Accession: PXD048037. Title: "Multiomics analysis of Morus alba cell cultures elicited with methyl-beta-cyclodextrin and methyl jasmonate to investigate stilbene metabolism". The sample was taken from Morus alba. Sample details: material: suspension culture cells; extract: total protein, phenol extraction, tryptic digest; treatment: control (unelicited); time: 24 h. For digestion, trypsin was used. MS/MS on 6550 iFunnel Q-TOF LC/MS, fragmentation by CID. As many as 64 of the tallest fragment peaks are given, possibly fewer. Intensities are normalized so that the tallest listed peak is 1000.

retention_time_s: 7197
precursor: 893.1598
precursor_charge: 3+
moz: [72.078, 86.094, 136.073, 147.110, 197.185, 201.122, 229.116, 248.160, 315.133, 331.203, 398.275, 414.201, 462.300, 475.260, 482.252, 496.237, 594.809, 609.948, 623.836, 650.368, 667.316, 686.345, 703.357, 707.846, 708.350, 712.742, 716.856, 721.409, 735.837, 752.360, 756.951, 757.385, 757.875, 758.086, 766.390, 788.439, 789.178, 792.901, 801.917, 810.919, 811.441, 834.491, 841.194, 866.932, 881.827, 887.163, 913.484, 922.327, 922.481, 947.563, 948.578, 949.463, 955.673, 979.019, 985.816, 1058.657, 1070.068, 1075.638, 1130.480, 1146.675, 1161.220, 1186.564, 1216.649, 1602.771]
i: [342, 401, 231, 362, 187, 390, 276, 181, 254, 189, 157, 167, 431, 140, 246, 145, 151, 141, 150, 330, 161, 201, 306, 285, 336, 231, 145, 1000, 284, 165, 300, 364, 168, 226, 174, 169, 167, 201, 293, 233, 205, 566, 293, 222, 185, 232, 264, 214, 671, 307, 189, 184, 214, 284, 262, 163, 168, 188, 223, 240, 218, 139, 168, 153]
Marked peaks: y2 +TK (248.160), y4 +TL (462.300), y6 +ST (650.368), y7 +A (721.409), y8 +I (834.491), y9 +L (947.563), y10 +Q (1075.638), y11 +A (1146.675), b2 +EV (229.116), b11 (1216.649), b13(2+) +ES (716.856), b14(2+) +V (766.390), b15(2+) +A (801.917), b17(2+) +QL (922.481), b18(2+) +I (979.019), b5-18 (496.237), b13-18(2+) (707.846), b13-17(2+) (708.350), b14-18(2+) (757.385), b14-17(2+) (757.875), b15-18(2+) (792.901), b17-18(2+) (913.484), a2 (201.122), precursor-18(3+) (887.163), Imm-V (72.078), Imm-L/I (86.094)
Suggested sequence: EVVEGQPHNLLESVAQLIASTTLTK
Conf.: 90%
Mods: none
Error: +9.0 ppm
Intensity explained: 52%
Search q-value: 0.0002
Protein: dihydroneopterin aldolase (L484_016900, W9RVJ2)
Measured neutral mass: 2676.458 Da